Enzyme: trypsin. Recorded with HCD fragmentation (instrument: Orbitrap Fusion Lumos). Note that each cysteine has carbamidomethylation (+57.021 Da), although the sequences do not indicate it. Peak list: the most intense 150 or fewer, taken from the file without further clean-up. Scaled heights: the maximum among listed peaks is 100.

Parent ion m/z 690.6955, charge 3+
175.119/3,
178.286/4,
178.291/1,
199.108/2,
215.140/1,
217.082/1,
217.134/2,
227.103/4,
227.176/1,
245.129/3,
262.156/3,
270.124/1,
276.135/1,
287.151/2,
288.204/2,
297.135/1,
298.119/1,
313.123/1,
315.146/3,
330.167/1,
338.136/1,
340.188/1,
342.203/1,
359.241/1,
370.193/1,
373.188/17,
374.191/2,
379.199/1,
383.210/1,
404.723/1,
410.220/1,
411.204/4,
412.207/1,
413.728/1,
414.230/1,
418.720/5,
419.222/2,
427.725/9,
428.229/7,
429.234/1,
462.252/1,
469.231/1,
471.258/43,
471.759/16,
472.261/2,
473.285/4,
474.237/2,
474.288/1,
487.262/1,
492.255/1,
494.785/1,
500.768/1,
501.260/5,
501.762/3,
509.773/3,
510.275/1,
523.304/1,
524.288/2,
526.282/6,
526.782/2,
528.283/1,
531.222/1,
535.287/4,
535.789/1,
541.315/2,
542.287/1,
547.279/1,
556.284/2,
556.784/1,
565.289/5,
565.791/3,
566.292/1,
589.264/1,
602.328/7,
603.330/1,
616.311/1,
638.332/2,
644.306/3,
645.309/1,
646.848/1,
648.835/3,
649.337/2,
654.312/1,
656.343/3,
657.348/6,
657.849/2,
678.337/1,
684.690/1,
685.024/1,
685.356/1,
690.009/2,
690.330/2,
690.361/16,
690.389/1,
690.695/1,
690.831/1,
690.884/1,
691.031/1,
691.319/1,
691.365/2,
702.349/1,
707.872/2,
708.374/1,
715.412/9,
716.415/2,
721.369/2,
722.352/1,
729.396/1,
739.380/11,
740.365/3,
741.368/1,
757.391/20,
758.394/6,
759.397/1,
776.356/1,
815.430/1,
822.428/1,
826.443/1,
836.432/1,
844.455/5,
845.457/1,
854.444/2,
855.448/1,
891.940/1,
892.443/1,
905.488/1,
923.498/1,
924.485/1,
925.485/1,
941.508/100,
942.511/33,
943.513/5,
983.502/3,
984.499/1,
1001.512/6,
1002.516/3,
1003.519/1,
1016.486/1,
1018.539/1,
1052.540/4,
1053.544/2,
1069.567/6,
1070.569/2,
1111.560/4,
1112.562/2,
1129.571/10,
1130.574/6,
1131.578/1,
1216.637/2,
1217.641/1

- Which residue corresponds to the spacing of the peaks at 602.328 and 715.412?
  The difference is 113.084, which corresponds to leucine or isoleucine (L/I), residue mass 113.084.

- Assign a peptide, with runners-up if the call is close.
  QWIIDTPFQPELENAIR [near certain]

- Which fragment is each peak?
  y1 = 175.12 | y2 = 288.20 | y3 = 359.24 | y4 = 473.29 | y5 = 602.33 | y6 = 715.41 | y7 = 844.46 | y8 = 941.51 | y8++ = 471.26 | y9 = 1069.57 | y9++ = 535.29 | y10 = 1216.64 | y11++ = 657.35 | y12++ = 707.87 | b2 = 315.15 | b4 = 541.32 | b5 = 656.34 | b6 = 757.39 | b7 = 854.44 | b8 = 1001.51 | b9 = 1129.57 | y7-H2O = 826.44 | y7-H2O++ = 413.73 | y8-H2O = 923.50 | y8-NH3 = 924.49 | y8-H2O++ = 462.25 | y9-NH3 = 1052.54 | y9-H2O++ = 526.28 | y11-NH3++ = 648.84 | b2-H2O = 297.14 | b2-NH3 = 298.12 | b3-H2O = 410.22 | b3-NH3 = 411.20 | b4-H2O = 523.30 | b4-NH3 = 524.29 | b5-H2O = 638.33 | b6-H2O = 739.38 | b6-NH3 = 740.37 | b7-H2O = 836.43 | b8-H2O = 983.50 | b9-H2O = 1111.56 | a2 = 287.15 | a6 = 729.40 | parent-H2O+++ = 684.69 | parent-NH3+++ = 685.02 | parent+++ = 690.70 | internal TP = 199.11 | internal DT = 217.08 | internal PF-CO = 217.13 | internal PE = 227.10 | internal II = 227.18 | internal PF = 245.13 | internal FQ = 276.14 | internal IDT = 330.17 | internal PEL = 340.19 | internal IID = 342.20 | internal PFQ = 373.19 | internal PELE = 469.23 | internal TPFQ = 474.24 | internal WIID = 528.28 | internal PELENA = 654.31 | internal PFQ isotope = 374.19 | b3-NH3 isotope = 412.21 | y7-H2O++ isotope = 414.23 | y8++ isotope = 471.76 | y8++ 2nd isotope = 472.26 | y4 isotope = 474.29 | y9-H2O++ isotope = 526.78 | y9++ isotope = 535.79 | y5 isotope = 603.33 | y11-NH3++ isotope = 649.34 | y11++ isotope = 657.85 | parent-NH3+++ isotope = 685.36 | parent+++ isotope = 691.03 | parent+++ 2nd isotope = 691.37 | y12++ isotope = 708.37 | y6 isotope = 716.42 | b6-NH3 isotope = 741.37 | b6 isotope = 758.39 | b6 2nd isotope = 759.40 | y7 isotope = 845.46 | b7 isotope = 855.45 | y8-NH3 isotope = 925.49 | y8 isotope = 942.51 | y8 2nd isotope = 943.51 | b8-H2O isotope = 984.50 | b8 isotope = 1002.52 | b8 2nd isotope = 1003.52 | y9-NH3 isotope = 1053.54 | y9 isotope = 1070.57 | b9-H2O isotope = 1112.56 | b9 isotope = 1130.57 | b9 2nd isotope = 1131.58 | y10 isotope = 1217.64

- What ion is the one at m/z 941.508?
  Peak m/z 941.508 -> y8: the last 8 residues (PELENAIR), charge 1+.

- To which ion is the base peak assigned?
  m/z 941.508 corresponds to y8, i.e. the last 8 residues (PELENAIR), charge 1+.

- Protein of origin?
  Phosphoenolpyruvate synthase (ppsA, P23538), residues 93 to 109.

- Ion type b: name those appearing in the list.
  b2, b4, b5, b6, b7, b8 and b9.